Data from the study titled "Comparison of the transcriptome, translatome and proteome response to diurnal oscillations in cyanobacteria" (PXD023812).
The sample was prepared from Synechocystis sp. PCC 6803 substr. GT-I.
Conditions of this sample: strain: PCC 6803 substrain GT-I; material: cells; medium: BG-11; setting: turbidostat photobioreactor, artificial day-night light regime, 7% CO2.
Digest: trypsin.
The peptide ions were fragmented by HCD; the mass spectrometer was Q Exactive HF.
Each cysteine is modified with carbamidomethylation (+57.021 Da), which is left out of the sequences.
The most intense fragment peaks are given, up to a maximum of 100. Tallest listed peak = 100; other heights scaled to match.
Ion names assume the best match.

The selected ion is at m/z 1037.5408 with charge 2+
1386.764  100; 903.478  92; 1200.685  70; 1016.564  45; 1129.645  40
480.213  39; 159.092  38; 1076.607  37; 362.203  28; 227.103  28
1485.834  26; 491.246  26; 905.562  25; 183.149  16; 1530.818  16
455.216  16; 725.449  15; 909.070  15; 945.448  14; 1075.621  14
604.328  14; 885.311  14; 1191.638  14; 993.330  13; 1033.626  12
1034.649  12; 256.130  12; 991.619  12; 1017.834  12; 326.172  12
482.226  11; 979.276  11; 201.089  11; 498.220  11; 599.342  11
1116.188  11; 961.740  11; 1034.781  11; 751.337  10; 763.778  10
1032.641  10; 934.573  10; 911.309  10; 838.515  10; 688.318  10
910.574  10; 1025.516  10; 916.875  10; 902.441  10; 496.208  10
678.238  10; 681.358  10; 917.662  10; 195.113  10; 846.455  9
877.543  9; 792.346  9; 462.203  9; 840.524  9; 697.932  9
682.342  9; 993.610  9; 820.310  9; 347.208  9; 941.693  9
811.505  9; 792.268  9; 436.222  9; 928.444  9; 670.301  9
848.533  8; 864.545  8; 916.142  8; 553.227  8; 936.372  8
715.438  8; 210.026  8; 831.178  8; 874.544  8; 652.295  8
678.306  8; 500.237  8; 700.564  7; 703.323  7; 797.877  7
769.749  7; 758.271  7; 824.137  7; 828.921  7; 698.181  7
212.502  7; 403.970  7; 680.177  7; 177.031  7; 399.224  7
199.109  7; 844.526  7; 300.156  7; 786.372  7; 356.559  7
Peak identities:
362.20,y3
491.25,y4
604.33,y5
846.46,y7
903.48,y8
1016.56,y9
1129.65,y10
1200.69,y11
1386.76,y12
1485.83,y13
688.32,b7
256.13,b3-H2O
670.30,b7-H2O
300.16,LGE internal
159.09,immonium W
Candidate: ATTADEVWALLGELIESQK - very high
PTMs: none
Elemental formula: C92H148N22O32
Calculated mass: 2073.0630 Da
Mass error: +1.9 ppm
Share of listed intensity explained: 36%
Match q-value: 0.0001
Source protein: Slr1541 protein (slr1541, P73425)
Protein's organism: Synechocystis sp.
Precursor neutral mass: 2073.067 Da